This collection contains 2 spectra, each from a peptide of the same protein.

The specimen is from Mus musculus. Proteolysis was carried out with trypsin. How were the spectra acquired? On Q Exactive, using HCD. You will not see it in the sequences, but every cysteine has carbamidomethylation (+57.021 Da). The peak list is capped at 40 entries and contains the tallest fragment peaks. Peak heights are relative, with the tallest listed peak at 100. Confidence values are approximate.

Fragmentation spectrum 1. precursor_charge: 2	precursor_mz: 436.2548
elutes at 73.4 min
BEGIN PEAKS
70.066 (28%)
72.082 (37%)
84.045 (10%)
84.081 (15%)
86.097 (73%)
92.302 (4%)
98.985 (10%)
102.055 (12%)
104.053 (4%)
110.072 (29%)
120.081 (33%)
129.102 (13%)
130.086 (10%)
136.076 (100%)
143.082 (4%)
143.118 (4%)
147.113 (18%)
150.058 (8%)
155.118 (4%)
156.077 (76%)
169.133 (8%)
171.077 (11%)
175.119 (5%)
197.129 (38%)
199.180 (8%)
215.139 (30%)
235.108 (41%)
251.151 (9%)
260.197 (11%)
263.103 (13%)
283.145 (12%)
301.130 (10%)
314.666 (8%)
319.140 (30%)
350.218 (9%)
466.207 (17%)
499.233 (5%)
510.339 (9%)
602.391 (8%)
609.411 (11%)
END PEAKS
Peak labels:
147.113 y1+
260.197 y2+
510.339 y4+
609.411 y5+
263.103 b2+
499.233 b4+
129.102 y1-H2O+
130.086 y1-NH3+
235.108 a2+
350.218 int. VHL
72.082 immonium V
84.081 immonium K-NH3
86.097 immonium L/I
110.072 immonium H
120.081 immonium F
Peptide call: DFVHLLK (prob. 0.99)

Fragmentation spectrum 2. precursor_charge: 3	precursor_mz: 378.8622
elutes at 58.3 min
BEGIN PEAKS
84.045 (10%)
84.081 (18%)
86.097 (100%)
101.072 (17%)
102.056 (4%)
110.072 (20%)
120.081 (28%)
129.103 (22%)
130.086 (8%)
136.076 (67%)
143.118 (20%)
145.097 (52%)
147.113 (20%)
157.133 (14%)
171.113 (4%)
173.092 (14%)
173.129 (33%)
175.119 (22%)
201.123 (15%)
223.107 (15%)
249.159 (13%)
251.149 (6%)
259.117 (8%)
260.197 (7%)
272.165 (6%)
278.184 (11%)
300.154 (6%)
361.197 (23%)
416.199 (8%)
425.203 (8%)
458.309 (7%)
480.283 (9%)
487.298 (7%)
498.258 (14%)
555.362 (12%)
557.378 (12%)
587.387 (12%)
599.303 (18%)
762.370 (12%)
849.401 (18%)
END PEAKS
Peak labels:
175.119 y1+
361.197 y2+
498.258 y3+
599.303 y4+
300.154 y4++
762.370 y5+
849.401 y6+
425.203 y6++
173.092 b2+
416.199 y6-H2O++
145.097 a2+
173.129 int. LS-CO
201.123 int. LS
86.097 immonium L/I
110.072 immonium H
136.076 immonium Y
Peptide call: TALSYTHWR (prob. 0.99)

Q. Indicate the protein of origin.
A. Lymphocyte antigen 75 (Ly75, Q60767).